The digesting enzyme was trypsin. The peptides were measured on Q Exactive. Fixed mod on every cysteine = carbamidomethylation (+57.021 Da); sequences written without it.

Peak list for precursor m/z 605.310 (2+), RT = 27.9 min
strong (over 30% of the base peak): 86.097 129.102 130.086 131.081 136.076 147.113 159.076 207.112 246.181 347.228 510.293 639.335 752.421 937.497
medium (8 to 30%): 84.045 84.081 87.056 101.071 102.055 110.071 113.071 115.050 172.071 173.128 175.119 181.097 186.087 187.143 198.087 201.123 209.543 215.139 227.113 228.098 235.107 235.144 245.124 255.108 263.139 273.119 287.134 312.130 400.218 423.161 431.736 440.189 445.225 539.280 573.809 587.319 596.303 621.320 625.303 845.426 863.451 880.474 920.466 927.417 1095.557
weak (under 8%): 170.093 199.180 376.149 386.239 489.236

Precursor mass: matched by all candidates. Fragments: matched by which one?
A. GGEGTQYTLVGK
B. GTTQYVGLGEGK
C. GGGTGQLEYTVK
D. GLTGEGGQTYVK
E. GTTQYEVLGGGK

The answer is C. In terms of matched b and y ions, the counts are 3 for A, 2 for B, 12 for C, 3 for D and 2 for E.

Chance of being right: 99%
Peak annotations: 937.50: y8, 752.42: y6, 639.34: y5, 147.11: y1, 136.08: imm Y, 510.29: y4, 86.10: imm L/I, 129.10: y1-18, 347.23: y3, 159.08: internal GT, 131.08: internal GT-28, 130.09: y1-17, 246.18: y2, 172.07: b3, 880.47: y7, 273.12: b4, 84.08: imm K-17, 255.11: b4-18, 84.05: imm E-18, 115.05: b2, 312.13: b5-18, 101.07: imm Q, 539.28: y10-18^2+, 863.45: y7-17, 596.30: prec-18^2+, 920.47: y8-17, 287.13: internal TGQ, 245.12: a4, 173.13: internal TV-28, 440.19: b6-18, 186.09: internal GQ, 87.06: a2, 201.12: internal TV, 102.06: imm E, 400.22: internal TGQL, 1095.56: y10, 431.74: y7-18^2+, 621.32: y5-18